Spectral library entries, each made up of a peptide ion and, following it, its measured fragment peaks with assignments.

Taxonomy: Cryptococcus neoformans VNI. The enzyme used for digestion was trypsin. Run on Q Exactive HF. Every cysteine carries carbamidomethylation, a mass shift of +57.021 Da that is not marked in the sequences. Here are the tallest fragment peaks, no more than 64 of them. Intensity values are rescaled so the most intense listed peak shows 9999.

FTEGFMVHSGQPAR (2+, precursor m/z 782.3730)
- 57.4613 : 539
- 58.2377 : 720
- 104.5797 : 663
- 115.9087 : 569
- 120.0814 : 860 "imm(F)"
- 121.7867 : 653
- 124.3069 : 569
- 139.5851 : 654
- 175.1193 : 1448 "y1+"
- 213.5657 : 2410
- 213.5820 : 9999
- 213.5912 : 3050
- 215.5753 : 690
- 221.1286 : 1284 "a2+"
- 231.1138 : 953 "b2-H2O+"
- 249.1234 : 2043 "b2+"
- 280.4309 : 589
- 293.5975 : 676
- 311.5028 : 803
- 343.2090 : 5376 "y3+"
- 360.1554 : 938 "b3-H2O+"
- 434.6397 : 667
- 471.2643 : 654 "y4+"
- 517.8334 : 715
- 528.2888 : 1625 "y5+"
- 554.2639 : 875 "a5+"
- 564.2434 : 869 "b5-H2O+"
- 582.2557 : 714 "b5+"
- 593.7939 : 1250 "y11++"
- 615.3210 : 3323 "y6+"
- 658.3156 : 1321 "y12++"
- 713.2950 : 907 "b6+"
- 752.3771 : 3212 "y7+"
- 773.3682 : 1307 "precursor-H2O++"
- 1006.1117 : 679
ID confidence: very high